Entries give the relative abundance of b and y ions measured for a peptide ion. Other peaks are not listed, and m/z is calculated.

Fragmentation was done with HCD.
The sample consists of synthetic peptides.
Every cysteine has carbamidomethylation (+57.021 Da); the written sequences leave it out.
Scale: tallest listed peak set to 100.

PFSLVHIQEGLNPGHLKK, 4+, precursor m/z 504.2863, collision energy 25
147.113	20	y1
245.128	17	b2
263.179	6	y4(2+)
340.216	26	y6(2+)
341.190	16	b6(2+)
388.292	4	y3
397.238	5	y7(2+)
397.732	5	b7(2+)
445.245	9	b4
445.258	9	y12(3+)
461.761	7	b8(2+)
490.944	6	y13(3+)
523.967	13	y14(3+)
525.351	7	y4
526.282	7	b9(2+)
542.951	10	b15(3+)
546.812	11	y10(2+)
554.793	26	b10(2+)
561.662	6	y15(3+)
580.646	8	b16(3+)
590.672	100	y16(3+)
610.841	14	y11(2+)
611.335	22	b11(2+)
623.344	24	b17(3+)
639.695	65	y17(3+)
667.383	15	y12(2+)
668.356	21	b12(2+)
679.425	28	y6
681.372	7	b6
735.912	11	y13(2+)
785.447	7	y14(2+)
793.468	7	y7

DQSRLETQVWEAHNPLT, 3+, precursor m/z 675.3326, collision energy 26
120.066	11	y1
233.150	1	y2
244.093	3	b2
330.202	2	y3
365.180	1	b6(2+)
415.704	2	b7(2+)
444.245	1	y4
479.733	12	b8(2+)
484.235	2	y8(2+)
487.226	1	b4
529.267	10	b9(2+)
581.304	1	y5
622.307	4	b10(2+)
652.341	2	y6
686.828	1	b11(2+)
729.353	4	b6
781.384	3	y7
790.876	5	b13(2+)
830.400	3	b7
847.898	100	b14(2+)
890.952	1	y15(2+)
896.424	6	b15(2+)
952.966	15	b16(2+)
958.459	11	b8
967.463	8	y8
1057.527	10	b9
1066.532	2	y9
1243.607	1	b10

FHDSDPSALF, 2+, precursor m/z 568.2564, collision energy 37
166.086	73	y1
279.170	21	y2
285.135	48	b2
350.140	4	b6(2+)
400.162	20	b3
487.194	11	b4
602.221	100	b5
699.273	4	b6
786.305	17	b7
857.342	65	b8

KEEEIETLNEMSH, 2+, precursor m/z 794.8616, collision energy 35
156.077	100	y1
243.109	48	y2
258.145	8	b2
374.149	14	y3
387.187	6	b3
503.192	7	y4
516.230	8	b4
543.769	1	b9(2+)
617.235	16	y5
629.314	7	b5
730.319	8	y6
758.357	5	b6
831.367	10	y7
859.404	5	b7
960.409	11	y8
972.488	5	b8
1073.493	6	y9
1086.531	3	b9
1202.536	2	y10
1331.578	3	y11
1346.614	1	b11

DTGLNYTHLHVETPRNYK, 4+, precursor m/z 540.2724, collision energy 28
147.113	6	y1
217.082	24	b2
274.103	6	b3
310.176	1	y2
387.187	2	b4
389.714	5	y6(2+)
465.249	5	y11(3+)
498.932	8	y12(3+)
503.769	8	y8(2+)
553.286	20	y13(3+)
572.299	11	y9(2+)
591.301	60	y14(3+)
628.841	8	y10(2+)
628.995	21	y15(3+)
648.003	100	y16(3+)
671.326	2	b17(3+)
677.373	5	y5
681.685	2	y17(3+)
697.370	17	y11(2+)
747.894	27	y12(2+)
778.421	5	y6
829.426	16	y13(2+)
886.447	26	y14(2+)
907.463	7	y7
1006.532	3	y8
1143.591	2	y9

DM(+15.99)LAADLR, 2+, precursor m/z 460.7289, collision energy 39
175.119	17	y1
263.070	28	b2
288.203	100	y2
376.154	3	b3
403.230	4	y3
447.191	1	b4
474.267	8	y4
545.304	23	y5
658.388	20	y6

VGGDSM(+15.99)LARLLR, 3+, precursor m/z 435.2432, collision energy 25
157.097	5	b2
175.119	1	y1
214.119	1	b3
288.203	1	y2
329.146	1	b4
371.258	1	y6(2+)
401.287	1	y3
444.776	1	y7(2+)
488.292	6	y8(2+)
545.805	2	y9(2+)
565.305	1	b11(2+)
574.316	23	y10(2+)
602.827	100	y11(2+)

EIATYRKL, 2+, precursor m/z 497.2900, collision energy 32
132.102	2	y1
243.134	13	b2
260.197	3	y2
290.184	2	y4(2+)
314.171	1	b3
340.708	9	y5(2+)
376.227	17	y6(2+)
416.298	7	y3
431.743	10	b7(2+)
432.769	3	y7(2+)
579.361	24	y4
680.409	42	y5
751.446	100	y6
862.478	2	b7
864.530	1	y7